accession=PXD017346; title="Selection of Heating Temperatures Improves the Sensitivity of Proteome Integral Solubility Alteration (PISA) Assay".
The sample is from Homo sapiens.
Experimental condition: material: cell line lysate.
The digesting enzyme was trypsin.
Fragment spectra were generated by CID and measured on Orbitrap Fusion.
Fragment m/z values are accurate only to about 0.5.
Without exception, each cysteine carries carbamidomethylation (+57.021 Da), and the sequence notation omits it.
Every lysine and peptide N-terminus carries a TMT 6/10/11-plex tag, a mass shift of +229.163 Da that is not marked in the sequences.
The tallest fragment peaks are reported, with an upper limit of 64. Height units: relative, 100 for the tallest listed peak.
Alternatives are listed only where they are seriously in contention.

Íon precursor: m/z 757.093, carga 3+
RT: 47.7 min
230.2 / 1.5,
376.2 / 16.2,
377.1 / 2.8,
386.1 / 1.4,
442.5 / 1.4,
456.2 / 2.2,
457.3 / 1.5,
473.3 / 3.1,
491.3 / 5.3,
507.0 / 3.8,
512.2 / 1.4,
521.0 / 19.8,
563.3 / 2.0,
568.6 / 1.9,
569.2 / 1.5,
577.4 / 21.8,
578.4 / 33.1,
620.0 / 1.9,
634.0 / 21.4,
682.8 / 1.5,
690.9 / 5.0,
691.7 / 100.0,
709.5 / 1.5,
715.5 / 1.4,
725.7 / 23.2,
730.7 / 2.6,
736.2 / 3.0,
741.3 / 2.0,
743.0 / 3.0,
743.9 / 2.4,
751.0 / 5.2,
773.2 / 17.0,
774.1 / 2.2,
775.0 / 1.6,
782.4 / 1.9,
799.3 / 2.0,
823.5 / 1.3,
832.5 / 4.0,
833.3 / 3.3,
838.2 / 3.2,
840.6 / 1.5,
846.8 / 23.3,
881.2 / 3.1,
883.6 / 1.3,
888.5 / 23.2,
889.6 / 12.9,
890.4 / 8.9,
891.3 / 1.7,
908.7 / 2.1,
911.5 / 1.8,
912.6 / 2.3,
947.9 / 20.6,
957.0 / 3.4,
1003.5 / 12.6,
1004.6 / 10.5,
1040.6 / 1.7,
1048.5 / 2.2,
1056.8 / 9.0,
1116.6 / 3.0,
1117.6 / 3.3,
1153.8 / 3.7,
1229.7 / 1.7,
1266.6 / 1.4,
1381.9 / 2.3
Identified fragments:
  376.2 y1+ +K
  491.3 y2+ +D
  578.4 y3+ +S
  725.7 y4+ +F
  888.5 y5+ +Y
  1003.5 y6+ +D
  1116.6 y7+ +I
  1229.7 y8+ +L
  1040.6 b7+
  521.0 b7++
  1153.8 b8+ +L
  577.4 b8++
  634.0 b9++ +I
  1381.9 b10+ +D
  691.7 b10++
  773.2 b11++ +Y
  846.8 b12++ +F
  947.9 b14++ +SD
  473.3 y2-H2O+
  881.2 b13-H2O++
  377.1 y1+ 13C
  889.6 y5+ 13C
Assignment: RLQVGQELIDYFSDK, confident
Modifications: only the fixed ones | Theoretical neutral mass: 2268.2520 Da | Share of listed intensity explained: 76% | Bond coverage: 8 of 14 | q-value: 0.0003 | Protein's organism: Homo sapiens